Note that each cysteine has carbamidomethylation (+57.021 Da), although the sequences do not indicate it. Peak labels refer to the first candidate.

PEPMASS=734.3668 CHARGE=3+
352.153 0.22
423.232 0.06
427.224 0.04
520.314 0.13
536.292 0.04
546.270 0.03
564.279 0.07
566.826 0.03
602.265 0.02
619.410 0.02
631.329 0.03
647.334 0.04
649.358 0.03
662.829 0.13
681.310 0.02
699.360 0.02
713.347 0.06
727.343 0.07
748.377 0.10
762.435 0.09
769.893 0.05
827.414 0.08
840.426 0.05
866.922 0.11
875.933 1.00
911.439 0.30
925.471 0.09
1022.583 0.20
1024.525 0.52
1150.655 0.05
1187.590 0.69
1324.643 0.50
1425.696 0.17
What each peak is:
875.933	y14 2+
1187.590	y9
1024.525	y8
1324.643	y10
911.439	y7
1425.696	y11
662.829	y10 2+
866.922	y14-H2O 2+
748.377	y6
925.471	y15 2+
827.414	y13 2+
727.343	int PDLTHY
564.279	int PDLTH
713.347	y11 2+
769.893	y12 2+
647.334	y5
Leading candidate: FGFVPDLTHYLYTNNMLR - 99%
Modifications: none | Chemical formula: C103H149N25O27S | Calculated monoisotopic mass: 2200.0775 Da | Intensity explained: 79% | Cleavages seen: 11 of 17 | Neutral mass: 2200.079 Da

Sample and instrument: Sample species: Arabidopsis thaliana. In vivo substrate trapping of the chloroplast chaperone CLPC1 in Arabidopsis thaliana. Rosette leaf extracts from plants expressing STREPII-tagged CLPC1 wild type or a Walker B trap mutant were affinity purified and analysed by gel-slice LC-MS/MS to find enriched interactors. Sample conditions: material: rosette leaf, StrepTactin affinity eluate. Cleavage enzyme: trypsin. Instrument of acquisition: Q Exactive.